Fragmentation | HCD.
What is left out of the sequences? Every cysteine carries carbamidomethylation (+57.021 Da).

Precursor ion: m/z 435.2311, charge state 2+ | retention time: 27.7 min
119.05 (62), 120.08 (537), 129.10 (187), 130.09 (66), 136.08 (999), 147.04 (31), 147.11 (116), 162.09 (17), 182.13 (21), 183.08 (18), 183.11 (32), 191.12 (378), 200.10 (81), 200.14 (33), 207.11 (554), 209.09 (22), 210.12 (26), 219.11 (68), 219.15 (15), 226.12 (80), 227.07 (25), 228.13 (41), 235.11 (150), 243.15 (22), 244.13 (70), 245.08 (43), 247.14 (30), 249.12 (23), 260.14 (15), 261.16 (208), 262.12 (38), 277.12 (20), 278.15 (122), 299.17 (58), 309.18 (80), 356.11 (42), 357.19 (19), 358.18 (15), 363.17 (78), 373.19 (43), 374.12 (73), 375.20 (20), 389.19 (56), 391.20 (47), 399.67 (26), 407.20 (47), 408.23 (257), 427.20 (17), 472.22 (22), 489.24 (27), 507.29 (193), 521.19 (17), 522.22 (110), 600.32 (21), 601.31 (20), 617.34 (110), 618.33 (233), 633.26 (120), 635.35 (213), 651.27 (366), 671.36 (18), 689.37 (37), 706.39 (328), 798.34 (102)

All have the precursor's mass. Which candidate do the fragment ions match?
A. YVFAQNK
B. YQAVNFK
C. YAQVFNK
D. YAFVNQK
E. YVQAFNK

The answer is C. For the b and y ions, the match counts are 3 for A, 5 for B, 8 for C, 4 for D and 5 for E.

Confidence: very high
Fragment matches:
120.08,imm. F
129.10,y(1)-H2O
130.09,y(1)-NH3
136.08,imm. Y
147.11,y(1)
200.10,internal-AQ
200.14,internal-QV-CO
207.11,a(2)
219.15,internal-VF-CO
228.13,internal-QV
235.11,b(2)
243.15,y(2)-H2O
244.13,y(2)-NH3
247.14,internal-VF
261.16,y(2)
262.12,internal-FN
299.17,internal-AQV
363.17,b(3)
375.20,internal-QVF
391.20,y(3)-NH3
408.23,y(3)
489.24,internal-QVFN
507.29,y(4)
618.33,y(5)-NH3
635.35,y(5)
689.37,y(6)-NH3
706.39,y(6)
Likely interfering peptide: AFEDEMK [z=2] - b(2) 219.11, y(2) 278.15, y(3) 407.20, y(4) 522.22, y(5) 651.27, y(6) 798.34